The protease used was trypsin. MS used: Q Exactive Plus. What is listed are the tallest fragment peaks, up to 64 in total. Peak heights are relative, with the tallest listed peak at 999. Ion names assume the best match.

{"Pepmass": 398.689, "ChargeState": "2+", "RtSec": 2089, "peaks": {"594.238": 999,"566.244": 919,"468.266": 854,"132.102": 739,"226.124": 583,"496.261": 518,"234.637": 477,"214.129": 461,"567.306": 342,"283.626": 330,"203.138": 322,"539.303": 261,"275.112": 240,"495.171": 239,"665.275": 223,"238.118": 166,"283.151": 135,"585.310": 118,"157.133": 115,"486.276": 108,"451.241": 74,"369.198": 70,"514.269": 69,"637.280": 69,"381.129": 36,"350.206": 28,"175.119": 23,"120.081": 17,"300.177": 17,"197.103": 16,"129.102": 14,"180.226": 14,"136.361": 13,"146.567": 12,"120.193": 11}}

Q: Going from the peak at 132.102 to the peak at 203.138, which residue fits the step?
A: Gap: 71.036 | Match: alanine (A) | Residue mass: 71.037

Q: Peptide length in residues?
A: 7 residues long.

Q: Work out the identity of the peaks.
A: 132.102 [y1] | 197.103 [b2-NH3] | 203.138 [y2] | 214.129 [b2] | 283.151 [b3-H3PO4] | 381.129 [b3] | 495.171 [b4] | 496.261 [b5-H3PO4] | 566.244 [a5] | 594.238 [b5] | 637.280 [a6] | 665.275 [b6]

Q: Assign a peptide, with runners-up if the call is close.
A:
#1 RGS[Phospho]NVAL (confidence 0.99)

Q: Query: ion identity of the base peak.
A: You are looking at b5 at m/z 594.238, which corresponds to the first 5 residues (RGSNV), charge 1+.